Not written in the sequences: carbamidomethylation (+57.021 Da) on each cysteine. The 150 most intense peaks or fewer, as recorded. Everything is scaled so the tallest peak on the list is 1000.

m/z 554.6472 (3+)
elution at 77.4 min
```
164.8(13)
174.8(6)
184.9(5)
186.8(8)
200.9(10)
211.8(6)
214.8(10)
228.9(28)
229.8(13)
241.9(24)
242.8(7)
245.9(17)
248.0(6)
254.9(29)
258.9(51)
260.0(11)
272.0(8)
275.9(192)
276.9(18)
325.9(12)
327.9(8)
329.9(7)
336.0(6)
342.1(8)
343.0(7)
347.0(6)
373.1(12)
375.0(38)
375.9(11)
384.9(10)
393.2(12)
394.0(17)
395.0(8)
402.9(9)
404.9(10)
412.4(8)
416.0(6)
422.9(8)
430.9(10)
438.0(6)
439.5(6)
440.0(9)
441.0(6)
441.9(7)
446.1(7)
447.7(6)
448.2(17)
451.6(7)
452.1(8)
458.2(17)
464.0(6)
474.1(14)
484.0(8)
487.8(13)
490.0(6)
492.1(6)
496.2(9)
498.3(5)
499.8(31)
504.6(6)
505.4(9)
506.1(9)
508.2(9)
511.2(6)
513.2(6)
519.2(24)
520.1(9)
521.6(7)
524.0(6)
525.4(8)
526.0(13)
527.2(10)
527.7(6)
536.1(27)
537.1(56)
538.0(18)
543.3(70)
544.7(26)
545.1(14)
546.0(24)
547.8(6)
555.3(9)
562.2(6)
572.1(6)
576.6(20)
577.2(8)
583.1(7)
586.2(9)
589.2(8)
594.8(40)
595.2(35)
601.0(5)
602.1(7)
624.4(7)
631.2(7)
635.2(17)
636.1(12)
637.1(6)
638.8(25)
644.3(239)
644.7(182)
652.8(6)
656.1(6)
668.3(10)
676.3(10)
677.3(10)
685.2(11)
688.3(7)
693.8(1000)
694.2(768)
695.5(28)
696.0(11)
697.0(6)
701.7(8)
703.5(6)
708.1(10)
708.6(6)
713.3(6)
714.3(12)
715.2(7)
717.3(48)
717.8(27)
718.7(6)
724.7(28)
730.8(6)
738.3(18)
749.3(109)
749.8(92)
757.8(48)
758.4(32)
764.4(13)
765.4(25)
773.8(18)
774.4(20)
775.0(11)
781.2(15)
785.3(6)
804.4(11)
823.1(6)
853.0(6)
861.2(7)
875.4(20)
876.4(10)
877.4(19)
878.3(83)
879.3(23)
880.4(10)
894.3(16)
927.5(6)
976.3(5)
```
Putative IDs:
1) FQVVDVVASMKPLTK	99%
Chemical formula: C76H128N18O21S | Monoisotopic mass: 1660.9222 Da | Matched intensity: 37% | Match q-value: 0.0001 | Measured neutral mass: 1660.920 Da | Residues the ladder does not order: V6-S9, M10-K15
Labelled peaks: 717.3 is y6; 537.1 is y10^2; 594.8 is y11^2; 644.3 is y12^2; 693.8 is y13^2; 757.8 is y14^2; 275.9 is b2; 375.0 is b3; 375.9 is b3 isotope

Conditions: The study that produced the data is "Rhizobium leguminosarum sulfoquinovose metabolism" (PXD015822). The sample material stems from Rhizobium cf. leguminosarum. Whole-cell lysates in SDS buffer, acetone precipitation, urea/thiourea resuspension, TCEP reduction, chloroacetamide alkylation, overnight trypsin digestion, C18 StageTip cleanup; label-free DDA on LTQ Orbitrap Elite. Recorded for this sample: material: whole cell lysate; treatment: sulfoquinovose. Enzymatic digestion was performed using trypsin. The instrument in this experiment was LTQ Orbitrap Elite; ions were fragmented by CID. Fragment m/z values are accurate only to about 0.5.